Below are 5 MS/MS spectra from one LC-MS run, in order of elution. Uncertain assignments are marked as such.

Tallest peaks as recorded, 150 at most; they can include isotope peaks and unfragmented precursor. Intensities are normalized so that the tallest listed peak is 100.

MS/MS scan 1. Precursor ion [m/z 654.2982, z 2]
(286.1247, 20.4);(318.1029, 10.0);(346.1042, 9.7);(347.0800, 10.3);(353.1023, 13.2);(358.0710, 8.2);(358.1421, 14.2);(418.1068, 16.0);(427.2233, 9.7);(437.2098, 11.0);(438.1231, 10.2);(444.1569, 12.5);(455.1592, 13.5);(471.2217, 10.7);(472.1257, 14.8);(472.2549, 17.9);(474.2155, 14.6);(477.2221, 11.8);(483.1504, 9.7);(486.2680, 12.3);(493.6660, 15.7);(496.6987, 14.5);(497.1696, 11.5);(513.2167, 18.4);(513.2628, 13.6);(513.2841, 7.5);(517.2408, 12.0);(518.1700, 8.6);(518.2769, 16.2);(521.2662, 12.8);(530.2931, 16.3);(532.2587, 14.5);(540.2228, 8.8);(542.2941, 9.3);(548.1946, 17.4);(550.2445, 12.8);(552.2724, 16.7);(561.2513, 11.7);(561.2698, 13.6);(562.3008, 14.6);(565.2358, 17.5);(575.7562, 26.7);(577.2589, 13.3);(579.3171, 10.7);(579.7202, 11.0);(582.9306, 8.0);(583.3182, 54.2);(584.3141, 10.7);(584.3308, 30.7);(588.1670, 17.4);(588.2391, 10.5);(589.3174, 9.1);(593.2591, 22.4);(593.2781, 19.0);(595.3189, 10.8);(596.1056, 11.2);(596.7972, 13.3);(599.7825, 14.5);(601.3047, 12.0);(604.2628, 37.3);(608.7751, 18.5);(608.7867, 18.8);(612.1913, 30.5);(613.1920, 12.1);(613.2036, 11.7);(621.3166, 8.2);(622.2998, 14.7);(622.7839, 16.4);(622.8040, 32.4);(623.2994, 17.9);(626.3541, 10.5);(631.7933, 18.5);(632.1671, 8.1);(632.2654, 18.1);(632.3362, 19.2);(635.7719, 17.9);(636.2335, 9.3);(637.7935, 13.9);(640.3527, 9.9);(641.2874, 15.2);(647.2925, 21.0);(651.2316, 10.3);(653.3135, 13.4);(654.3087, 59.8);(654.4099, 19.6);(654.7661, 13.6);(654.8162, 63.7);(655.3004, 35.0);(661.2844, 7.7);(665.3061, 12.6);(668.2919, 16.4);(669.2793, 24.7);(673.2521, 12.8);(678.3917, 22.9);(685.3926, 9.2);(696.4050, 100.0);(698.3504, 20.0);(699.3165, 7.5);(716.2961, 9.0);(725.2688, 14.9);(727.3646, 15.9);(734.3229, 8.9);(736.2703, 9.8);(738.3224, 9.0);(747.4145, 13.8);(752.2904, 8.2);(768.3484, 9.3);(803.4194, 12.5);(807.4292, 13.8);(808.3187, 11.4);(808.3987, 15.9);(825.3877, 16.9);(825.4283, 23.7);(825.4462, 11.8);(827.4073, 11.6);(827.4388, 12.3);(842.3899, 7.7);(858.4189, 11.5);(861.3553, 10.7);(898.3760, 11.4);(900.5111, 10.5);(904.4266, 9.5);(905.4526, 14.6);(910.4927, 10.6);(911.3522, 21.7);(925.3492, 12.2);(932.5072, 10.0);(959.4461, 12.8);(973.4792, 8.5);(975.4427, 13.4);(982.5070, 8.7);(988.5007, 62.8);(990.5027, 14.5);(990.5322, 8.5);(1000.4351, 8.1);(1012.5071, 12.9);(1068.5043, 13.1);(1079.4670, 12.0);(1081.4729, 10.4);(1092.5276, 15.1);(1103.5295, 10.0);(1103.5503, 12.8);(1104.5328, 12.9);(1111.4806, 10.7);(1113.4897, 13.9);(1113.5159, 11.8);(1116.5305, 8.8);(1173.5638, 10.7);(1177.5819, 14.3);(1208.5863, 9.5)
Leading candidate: [Carbamidomethyl]-M[Oxidation]DYELAEVHK 0.90
Modified residues: carbamidomethylation on the N-terminus and oxidation on M1
Intensity explained: 19%
Bond coverage: 6 of 9
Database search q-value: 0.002
Interpreted peaks: int AEVH 437.2098; a3 455.1592; b3 483.1504; b4-CH4SO 548.1946; y9^2 552.2724; y5 583.3182; b4 612.1913; b4 M+1 613.1920; parent-CH4SO^2 622.2998; b5-CH4SO 661.2844; y6-H2O 678.3917; y6 696.4050; b5 725.2688; y7-H2O 807.4292; y7 825.4462; b7-CH4SO 861.3553; b7 925.3492; y8 988.5007; y9 1103.5503

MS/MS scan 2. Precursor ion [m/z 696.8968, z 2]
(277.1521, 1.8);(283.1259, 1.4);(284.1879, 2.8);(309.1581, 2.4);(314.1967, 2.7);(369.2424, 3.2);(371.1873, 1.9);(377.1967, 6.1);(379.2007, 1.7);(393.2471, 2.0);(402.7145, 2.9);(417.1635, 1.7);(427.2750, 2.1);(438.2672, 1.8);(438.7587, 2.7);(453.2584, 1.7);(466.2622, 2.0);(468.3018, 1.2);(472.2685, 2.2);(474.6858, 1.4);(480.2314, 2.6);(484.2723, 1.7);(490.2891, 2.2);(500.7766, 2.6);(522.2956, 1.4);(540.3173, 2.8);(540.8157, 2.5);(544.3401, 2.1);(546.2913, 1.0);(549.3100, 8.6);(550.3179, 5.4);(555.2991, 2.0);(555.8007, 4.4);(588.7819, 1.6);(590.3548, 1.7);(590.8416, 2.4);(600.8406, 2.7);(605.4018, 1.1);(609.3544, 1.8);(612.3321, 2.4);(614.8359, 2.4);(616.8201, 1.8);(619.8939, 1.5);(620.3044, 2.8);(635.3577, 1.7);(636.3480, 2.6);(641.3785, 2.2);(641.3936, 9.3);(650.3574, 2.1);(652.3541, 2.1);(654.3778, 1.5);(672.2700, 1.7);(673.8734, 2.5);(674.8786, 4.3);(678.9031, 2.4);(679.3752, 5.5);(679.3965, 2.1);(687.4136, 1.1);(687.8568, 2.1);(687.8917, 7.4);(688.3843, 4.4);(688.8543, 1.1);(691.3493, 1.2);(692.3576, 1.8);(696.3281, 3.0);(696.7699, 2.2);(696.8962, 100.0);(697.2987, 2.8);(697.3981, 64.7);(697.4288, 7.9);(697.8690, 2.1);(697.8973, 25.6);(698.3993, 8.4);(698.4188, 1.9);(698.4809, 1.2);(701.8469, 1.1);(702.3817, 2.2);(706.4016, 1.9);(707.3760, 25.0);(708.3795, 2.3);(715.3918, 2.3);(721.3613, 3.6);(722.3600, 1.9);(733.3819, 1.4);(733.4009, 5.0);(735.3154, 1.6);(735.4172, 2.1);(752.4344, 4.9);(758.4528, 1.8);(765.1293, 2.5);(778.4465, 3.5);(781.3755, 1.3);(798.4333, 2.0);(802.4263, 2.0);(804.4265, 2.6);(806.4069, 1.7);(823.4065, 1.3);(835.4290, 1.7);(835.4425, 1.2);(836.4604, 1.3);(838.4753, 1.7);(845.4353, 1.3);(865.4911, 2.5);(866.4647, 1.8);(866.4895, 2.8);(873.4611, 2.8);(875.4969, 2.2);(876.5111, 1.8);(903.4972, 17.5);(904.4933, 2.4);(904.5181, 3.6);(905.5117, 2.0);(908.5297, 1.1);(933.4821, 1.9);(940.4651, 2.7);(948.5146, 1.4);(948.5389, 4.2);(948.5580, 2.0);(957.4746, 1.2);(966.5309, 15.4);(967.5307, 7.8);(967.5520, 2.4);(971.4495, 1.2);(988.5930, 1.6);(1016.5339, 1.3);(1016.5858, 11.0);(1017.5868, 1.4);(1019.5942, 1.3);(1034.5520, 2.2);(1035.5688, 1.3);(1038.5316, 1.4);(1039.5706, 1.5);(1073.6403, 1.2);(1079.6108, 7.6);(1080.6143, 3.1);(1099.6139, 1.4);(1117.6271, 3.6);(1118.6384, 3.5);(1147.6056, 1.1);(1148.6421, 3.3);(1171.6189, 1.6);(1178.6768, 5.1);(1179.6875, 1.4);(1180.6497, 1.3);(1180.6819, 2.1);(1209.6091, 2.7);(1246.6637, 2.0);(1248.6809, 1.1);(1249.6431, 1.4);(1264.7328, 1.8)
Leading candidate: GILAH[Carbamidomethyl]SAPVLTEK 0.55; [Carbamidomethyl]-GILAHSAPVLTEK 0.15
Positional isomers that this scan does not fully resolve.
Interpreted peaks for the first candidate: y3 377.1967; b8^2 402.7145; y4-H2O 472.2685; y4 490.2891; y10-H2O^2 546.2913; b5 549.3100; b5 M+1 550.3179; y10^2 555.2991; b12-H2O^2 614.8359; b6 636.3480; parent-H2O^2 687.8917; parent-NH3^2 688.3843; b7 707.3760; b7 M+1 708.3795; b8 804.4265; a9 875.4969; b9 903.4972; b9 M+1 904.4933; b10 1016.5858; b10 M+1 1017.5868; y9 1038.5316; b11-H2O 1099.6139; b11 1117.6271; b11 M+1 1118.6384; b12 1246.6637

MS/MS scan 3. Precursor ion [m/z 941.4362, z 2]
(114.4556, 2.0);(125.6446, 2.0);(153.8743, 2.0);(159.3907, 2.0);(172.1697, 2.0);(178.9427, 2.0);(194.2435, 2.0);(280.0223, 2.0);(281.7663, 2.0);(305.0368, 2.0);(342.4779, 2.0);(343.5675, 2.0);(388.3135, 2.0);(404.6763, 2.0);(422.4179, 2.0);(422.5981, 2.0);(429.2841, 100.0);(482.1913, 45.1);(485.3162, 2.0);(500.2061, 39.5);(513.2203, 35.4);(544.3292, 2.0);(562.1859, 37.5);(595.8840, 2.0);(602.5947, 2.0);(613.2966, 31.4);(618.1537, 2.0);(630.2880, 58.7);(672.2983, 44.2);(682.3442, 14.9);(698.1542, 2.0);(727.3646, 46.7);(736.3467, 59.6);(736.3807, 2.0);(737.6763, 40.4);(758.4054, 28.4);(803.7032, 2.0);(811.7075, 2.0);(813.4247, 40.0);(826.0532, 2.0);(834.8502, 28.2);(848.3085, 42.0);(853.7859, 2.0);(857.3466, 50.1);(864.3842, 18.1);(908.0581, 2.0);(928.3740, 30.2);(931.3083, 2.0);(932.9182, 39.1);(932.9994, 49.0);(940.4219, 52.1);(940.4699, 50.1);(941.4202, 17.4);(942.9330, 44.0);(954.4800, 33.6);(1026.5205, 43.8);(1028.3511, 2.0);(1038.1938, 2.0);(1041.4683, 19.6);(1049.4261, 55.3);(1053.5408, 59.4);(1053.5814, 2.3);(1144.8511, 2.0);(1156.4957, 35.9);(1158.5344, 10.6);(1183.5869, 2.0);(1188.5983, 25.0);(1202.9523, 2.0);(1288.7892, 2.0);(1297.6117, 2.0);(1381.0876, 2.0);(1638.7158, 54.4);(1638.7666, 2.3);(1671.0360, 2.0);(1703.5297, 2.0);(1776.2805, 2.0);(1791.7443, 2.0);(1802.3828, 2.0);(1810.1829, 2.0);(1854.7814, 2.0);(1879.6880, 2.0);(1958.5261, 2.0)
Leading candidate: [Carbamidomethyl]-IAEEINNIAYEM[Oxidation]ENR 0.25
Interpreted peaks: y5-CH4SO 630.2880; b6 727.3646; y6 857.3466; y7-CH4SO 864.3842; y7 928.3740; parent-NH3^2 932.9182; b8 954.4800; y8 1041.4683; b10 1188.5983

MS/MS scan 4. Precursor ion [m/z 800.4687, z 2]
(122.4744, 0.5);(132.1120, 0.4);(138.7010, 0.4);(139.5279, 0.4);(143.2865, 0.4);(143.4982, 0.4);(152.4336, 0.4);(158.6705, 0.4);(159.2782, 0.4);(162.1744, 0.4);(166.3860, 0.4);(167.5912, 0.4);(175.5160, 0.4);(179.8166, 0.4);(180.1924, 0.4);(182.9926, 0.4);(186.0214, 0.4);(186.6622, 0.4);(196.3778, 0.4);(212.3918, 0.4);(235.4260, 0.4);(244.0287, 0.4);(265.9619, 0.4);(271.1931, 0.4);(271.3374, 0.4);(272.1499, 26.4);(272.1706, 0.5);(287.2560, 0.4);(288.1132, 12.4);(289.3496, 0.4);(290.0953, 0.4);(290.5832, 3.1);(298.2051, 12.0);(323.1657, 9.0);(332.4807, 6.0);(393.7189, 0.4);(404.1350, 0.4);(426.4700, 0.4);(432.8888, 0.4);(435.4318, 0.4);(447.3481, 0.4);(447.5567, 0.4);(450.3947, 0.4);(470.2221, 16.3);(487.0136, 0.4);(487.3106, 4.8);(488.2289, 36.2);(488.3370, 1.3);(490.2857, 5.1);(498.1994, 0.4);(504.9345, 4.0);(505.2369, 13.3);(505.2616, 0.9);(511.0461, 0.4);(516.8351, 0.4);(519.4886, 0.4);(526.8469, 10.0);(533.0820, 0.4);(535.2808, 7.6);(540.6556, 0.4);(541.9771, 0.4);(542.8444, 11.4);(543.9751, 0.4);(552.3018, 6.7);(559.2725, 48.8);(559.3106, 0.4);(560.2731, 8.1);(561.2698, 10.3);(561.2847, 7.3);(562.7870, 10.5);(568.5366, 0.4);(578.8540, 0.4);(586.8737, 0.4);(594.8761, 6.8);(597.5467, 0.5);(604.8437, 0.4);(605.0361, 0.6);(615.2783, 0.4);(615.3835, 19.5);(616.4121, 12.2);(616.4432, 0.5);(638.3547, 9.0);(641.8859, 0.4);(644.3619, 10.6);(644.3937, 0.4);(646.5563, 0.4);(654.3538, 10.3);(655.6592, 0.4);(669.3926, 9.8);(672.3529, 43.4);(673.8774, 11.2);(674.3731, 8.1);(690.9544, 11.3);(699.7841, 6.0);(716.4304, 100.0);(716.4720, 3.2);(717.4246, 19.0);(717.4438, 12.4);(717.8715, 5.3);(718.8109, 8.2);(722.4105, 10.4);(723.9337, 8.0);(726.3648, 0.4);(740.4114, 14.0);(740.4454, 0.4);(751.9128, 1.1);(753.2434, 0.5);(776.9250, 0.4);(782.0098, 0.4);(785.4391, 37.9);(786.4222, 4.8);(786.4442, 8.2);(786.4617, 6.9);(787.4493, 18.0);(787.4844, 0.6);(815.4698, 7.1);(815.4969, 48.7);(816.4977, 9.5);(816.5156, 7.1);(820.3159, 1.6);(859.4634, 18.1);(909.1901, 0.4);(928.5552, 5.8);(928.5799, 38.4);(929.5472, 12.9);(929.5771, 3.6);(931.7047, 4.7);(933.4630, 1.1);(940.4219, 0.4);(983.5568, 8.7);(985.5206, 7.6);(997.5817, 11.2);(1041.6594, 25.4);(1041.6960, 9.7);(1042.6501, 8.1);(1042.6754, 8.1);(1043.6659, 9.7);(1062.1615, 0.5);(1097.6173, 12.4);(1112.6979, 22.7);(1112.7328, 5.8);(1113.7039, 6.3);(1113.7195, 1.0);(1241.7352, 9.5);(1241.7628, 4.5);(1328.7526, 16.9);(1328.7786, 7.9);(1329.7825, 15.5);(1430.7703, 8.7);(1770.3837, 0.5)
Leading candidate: [Carbamidomethyl]-ITSEALLVTQQLVK 0.75
Interpreted peaks: b4-H2O 470.2221; b4 488.2289; b5 559.2725; b5 M+1 560.2731; y5 615.3835; a6 644.3619; b6-H2O 654.3538; b6 672.3529; y6 716.4304; b7 785.4391; b7 M+1 786.4442; y7 815.4969; y7 M+1 816.4977; y8 928.5799; y8 M+1 929.5771; y9 1041.6594; y10 1112.6979; y10 M+1 1113.7039; y11 1241.7352; y12 1328.7786

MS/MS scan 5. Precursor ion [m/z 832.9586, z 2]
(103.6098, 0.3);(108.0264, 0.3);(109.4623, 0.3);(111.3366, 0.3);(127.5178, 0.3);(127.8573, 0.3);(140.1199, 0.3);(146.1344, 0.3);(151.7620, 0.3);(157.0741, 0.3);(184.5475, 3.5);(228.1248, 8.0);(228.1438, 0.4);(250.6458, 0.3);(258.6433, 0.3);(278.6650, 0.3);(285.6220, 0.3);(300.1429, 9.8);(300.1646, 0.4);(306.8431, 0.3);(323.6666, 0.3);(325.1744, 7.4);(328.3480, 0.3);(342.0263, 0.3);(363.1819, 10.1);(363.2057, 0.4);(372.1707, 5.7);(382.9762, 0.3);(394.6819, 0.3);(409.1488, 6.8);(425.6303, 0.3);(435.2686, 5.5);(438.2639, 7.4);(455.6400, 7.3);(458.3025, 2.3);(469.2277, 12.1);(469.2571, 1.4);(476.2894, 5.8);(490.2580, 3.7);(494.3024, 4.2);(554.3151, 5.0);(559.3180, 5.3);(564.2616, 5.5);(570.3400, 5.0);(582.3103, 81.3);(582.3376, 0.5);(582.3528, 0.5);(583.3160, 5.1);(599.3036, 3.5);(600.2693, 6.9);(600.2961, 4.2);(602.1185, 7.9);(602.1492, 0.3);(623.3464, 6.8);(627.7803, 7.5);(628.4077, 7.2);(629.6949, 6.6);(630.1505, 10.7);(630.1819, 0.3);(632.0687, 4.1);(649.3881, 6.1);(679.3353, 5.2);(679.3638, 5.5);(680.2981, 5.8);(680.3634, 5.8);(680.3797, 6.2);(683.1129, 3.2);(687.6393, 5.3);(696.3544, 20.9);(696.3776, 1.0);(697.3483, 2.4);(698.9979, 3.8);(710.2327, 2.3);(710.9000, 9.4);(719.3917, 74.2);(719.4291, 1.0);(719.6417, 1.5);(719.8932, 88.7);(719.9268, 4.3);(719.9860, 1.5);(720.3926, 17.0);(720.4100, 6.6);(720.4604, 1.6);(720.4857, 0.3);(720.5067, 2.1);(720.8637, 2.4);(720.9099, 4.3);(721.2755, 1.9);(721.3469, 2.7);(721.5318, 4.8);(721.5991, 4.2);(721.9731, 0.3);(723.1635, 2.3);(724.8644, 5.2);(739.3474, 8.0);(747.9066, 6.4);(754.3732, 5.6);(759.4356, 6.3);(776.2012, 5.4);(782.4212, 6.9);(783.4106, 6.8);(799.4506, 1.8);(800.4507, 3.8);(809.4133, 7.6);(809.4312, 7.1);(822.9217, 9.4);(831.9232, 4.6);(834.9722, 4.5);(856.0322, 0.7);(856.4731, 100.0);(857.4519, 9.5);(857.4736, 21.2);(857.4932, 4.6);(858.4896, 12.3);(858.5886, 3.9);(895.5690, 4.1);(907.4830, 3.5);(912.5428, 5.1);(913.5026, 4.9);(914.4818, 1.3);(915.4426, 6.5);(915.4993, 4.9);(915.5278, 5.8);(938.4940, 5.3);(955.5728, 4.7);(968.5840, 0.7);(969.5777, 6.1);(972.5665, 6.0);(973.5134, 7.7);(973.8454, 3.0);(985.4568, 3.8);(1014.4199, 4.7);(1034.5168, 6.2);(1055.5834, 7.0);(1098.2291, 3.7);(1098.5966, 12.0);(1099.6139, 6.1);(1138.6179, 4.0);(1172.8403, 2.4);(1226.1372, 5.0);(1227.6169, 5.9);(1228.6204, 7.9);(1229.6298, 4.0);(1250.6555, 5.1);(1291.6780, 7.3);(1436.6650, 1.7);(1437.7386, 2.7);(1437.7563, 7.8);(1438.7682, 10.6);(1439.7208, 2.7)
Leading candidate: [Carbamidomethyl]-GIPLEELPPLSVESK 0.40
Interpreted peaks: y3 363.1819; b4 438.2639; int PLEE 469.2277; int PLEEL 582.3103; int PLEEL M+1 583.3160; int PLEELP 679.3638; b6 696.3544; y13^2 719.3917; y13^2 M+1 719.8932; y13^2 M+2 720.3926; y7 759.4356; b7 809.4312; y8 856.4731; y8 M+1 857.4736; y9 969.5777; y10 1098.5966; y11 1227.6169; y11 M+1 1228.6204; y11 M+2 1229.6298; y13 1437.7563; y13 M+1 1438.7682

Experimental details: This sample is of Mus musculus origin. The sample: method: nanoLC-MS/MS, timsTOF Pro. Enzyme used for proteolysis: trypsin.